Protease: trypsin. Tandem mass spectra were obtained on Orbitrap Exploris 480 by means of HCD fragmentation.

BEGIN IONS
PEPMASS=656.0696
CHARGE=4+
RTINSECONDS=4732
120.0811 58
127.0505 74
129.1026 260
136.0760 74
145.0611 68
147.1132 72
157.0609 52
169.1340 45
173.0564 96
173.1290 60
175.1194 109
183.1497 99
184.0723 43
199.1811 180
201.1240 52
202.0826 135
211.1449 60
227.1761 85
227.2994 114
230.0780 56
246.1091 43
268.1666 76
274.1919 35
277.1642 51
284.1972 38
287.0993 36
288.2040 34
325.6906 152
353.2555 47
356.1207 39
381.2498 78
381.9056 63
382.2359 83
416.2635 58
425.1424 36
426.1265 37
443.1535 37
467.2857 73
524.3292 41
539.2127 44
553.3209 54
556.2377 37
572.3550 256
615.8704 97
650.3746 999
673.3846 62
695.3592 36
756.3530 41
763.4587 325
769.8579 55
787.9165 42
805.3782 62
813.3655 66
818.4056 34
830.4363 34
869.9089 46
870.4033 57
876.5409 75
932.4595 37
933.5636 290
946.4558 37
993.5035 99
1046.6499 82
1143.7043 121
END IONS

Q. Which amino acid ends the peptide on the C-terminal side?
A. It is arginine (R).

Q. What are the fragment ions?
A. y5 at 650.3746, y6 at 763.4587, y8 at 933.5636, y10++ at 572.3550, internal IL-CO at 199.1811, y5++ at 325.6906, internal NS at 202.0826, y10 at 1143.7043, y1 at 175.1194, internal PL-CO at 183.1497, y11++ at 615.8704, b2 at 173.0564, internal IL at 227.1761, y6++ at 382.2359, y9 at 1046.6499, internal PLGI at 381.2498, internal PLG at 268.1666, y7 at 876.5409, y8++ at 467.2857, a2 at 145.0611, y10+++ at 381.9056, y12++ at 673.3846, internal SL-CO at 173.1290, internal PL at 211.1449, y3 at 416.2635, internal DN at 230.0780, y4 at 553.3209, internal SL at 201.1240, y4++ at 277.1642, internal NS-H2O at 184.0723, y14++ at 787.9165, b4-H2O at 356.1207, internal LGI at 284.1972, b5-H2O at 443.1535, b6-H2O at 556.2377, b3 at 287.0993, y2 at 288.2040

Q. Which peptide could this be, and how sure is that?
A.
* GDNSSLSNTGNNDDSPLGILPHQIR [0.99]

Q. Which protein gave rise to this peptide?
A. Ubiquitin-like modifier-activating enzyme atg7 (ATG7, Q94CD5), residues 591 to 615 (not unique: other genes encoding it, 2).

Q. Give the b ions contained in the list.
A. b2 and b3.